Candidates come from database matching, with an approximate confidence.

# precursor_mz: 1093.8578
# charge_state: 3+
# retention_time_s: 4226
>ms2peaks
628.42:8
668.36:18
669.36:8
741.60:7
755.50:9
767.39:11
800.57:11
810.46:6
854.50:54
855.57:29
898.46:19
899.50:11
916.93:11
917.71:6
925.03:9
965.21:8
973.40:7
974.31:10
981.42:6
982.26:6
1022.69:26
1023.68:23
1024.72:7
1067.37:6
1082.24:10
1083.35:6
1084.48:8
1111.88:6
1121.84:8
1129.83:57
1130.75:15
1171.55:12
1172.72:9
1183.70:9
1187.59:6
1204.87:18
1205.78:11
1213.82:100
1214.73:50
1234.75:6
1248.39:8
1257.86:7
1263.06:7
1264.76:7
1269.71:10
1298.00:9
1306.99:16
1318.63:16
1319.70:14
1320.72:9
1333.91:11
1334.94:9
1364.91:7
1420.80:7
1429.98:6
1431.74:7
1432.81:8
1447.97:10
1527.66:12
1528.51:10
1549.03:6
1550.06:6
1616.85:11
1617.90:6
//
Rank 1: LIGEKVDVPAPDVNTN(deam)GQIM(ox)SWMVDEYNK
Estimated probability: 85%
Chemical formula: C143H223N35O49S2; Theoretical neutral mass: 3278.5475 Da; Error: +1.2 ppm; Explained intensity: 65%; Bonds covered: 16 of 28; Measured neutral mass: 3278.552 Da
Identified fragments:
ion	m/z
y21++	1213.82
y19++	1129.83
b8	854.50
b8 13C	855.57
b10	1022.69
y7	898.46
y5	668.36
y10	1318.63
b24++	1306.99
y10 13C	1319.70
y9	1171.55
y27++	1527.66
y13	1616.85
y15++	916.93
b13	1333.91
y7 13C	899.50
y6	767.39
b14	1447.97
y16++	974.31
b13 13C	1334.94
b18++	925.03
b7	755.50
y9 13C	1172.72
y16-H2O++	965.21
b23-H2O++	1248.39
y11 13C	1432.81
y5 13C	669.36
y8	1084.48
y11	1431.74
y22++	1263.06
b15	1549.03
b15 13C	1550.06
b12	1234.75
y13 13C	1617.90

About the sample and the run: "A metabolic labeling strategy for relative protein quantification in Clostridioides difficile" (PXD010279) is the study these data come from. The sample originates from Clostridioides difficile 630. Conditions of this sample: strain: 630Δerm; material: cells; extract: cytosolic protein fraction; medium: brain heart infusion (BHI) complex medium; time: late exponential phase; internal standard: 15N-labelled cells grown on 15N-CDCM. Proteins were cut into peptides with trypsin. Spectra from LTQ Orbitrap Velos, fragmentation method CID. The fragment scans are low resolution (about ±0.5 m/z).